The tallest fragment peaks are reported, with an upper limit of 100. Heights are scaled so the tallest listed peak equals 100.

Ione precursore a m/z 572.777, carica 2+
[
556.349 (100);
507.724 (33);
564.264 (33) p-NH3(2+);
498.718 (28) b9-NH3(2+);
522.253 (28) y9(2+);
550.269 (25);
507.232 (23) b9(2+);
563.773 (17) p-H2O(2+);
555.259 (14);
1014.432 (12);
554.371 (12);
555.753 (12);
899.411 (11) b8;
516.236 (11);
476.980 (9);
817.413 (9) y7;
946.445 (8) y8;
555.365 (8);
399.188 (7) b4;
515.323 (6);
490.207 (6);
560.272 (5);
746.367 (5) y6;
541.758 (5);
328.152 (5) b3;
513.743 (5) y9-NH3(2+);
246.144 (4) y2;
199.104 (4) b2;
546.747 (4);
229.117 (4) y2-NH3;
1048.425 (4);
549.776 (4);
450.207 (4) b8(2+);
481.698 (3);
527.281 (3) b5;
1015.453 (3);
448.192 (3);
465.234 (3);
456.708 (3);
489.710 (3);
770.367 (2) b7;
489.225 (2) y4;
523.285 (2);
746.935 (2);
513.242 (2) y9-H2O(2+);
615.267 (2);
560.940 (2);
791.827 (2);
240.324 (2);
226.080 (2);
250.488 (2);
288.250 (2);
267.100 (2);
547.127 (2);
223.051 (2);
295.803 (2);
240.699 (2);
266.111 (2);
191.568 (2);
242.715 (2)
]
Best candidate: TPEAKENENI
Assignment confidence: very high
PTMs: none
Chemical formula: C47H77N13O20
Calculated monoisotopic mass: 1143.5408 Da
Matched intensity: 39%
Bond coverage: 9 of 9
Source protein: Bridging integrator 2 (BIN2, Q9UBW5)
Position in protein: 478-487
Species: Homo sapiens
Observed mass: 1143.539 Da
Order not shown by the fragments: none

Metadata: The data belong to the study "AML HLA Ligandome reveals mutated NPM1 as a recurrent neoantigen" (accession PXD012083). Taxonomy: Homo sapiens. Conditions of this sample: material: peripheral blood mononuclear cells; clinical group: acute myeloid leukemia; extract: HLA-bound peptides (immunoprecipitation). Protease treatment was omitted before the peptides were measured. Method used for fragmentation: CID.